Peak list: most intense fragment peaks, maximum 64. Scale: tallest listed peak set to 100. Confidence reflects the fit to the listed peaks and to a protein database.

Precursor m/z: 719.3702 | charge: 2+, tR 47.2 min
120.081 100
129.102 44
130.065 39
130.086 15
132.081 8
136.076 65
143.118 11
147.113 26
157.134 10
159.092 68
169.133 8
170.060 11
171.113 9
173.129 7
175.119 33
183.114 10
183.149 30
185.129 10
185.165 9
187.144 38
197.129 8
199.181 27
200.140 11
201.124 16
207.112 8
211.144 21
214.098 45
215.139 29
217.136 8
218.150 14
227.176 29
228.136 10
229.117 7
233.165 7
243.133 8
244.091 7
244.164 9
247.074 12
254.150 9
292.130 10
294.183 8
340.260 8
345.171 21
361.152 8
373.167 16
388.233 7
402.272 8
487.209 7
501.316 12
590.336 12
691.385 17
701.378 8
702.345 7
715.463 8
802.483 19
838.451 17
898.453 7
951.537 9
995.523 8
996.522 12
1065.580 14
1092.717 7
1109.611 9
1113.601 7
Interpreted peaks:
147.113 y1
218.150 y2
402.272 y4
590.336 y6
691.385 y7
838.451 y8
951.537 y9
1065.580 y10
373.167 b2
487.209 b3
129.102 y1-H2O
130.086 y1-NH3
200.140 y2-H2O
201.124 y2-NH3
345.171 a2
120.081 Imm-F
159.092 Imm-W
Top hit: WWNLFTGMAIAK
Posterior probability: 99%
PTMs: none
Precursor error: -1.1 ppm
Intensity explained: 38%
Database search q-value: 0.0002

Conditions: enzyme=trypsin. Fragmentation by HCD; spectra measured on Q Exactive HF.